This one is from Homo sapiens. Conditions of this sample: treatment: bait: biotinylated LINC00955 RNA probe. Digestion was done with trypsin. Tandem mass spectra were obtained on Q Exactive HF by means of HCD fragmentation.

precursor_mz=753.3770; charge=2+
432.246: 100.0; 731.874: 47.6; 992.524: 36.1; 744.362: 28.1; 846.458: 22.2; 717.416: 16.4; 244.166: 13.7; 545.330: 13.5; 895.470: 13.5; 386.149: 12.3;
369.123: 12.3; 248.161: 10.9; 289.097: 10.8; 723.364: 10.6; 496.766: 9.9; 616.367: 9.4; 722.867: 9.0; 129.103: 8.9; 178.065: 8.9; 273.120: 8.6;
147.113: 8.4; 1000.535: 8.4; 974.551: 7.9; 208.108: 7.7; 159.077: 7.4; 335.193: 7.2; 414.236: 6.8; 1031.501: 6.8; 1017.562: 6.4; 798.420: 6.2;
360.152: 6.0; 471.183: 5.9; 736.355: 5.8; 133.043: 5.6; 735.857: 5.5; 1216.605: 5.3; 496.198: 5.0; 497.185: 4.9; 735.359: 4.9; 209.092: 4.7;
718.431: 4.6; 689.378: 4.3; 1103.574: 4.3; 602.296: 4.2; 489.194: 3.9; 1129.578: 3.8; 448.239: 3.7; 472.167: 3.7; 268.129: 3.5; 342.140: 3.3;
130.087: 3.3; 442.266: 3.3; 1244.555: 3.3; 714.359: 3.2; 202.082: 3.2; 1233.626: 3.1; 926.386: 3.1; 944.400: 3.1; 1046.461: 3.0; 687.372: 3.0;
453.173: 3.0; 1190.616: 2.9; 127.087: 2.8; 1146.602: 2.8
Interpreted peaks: 147.113 is y1, 248.161 is y2, 335.193 is y3, 432.246 is y4, 545.330 is y5, 616.367 is y6, 717.416 is y7, 846.458 is y8, 1017.562 is y9, 1146.602 is y10, 1233.626 is y11, 159.077 is b2, 273.120 is b3, 360.152 is b4, 489.194 is b5, 129.103 is y1-H2O, 130.087 is y1-NH3, 414.236 is y4-H2O, 1000.535 is y9-NH3, 1129.578 is y10-NH3, 1216.605 is y11-NH3, 342.140 is b4-H2O, 471.183 is b5-H2O, 472.167 is b5-NH3, 944.400 is b9-NH3, 202.082 is internal NS
First choice: TGNSEK(+43.01)ETALPSTK (prob. 0.90)
Molecular formula: C61H104N18O26
Mass error: +1.7 ppm
Backbone bonds with an ion: 12 of 13
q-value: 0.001
Taxon: Homo sapiens
Precursor neutral mass: 1504.739 Da
Order not fixed by the main ion series: T1-G2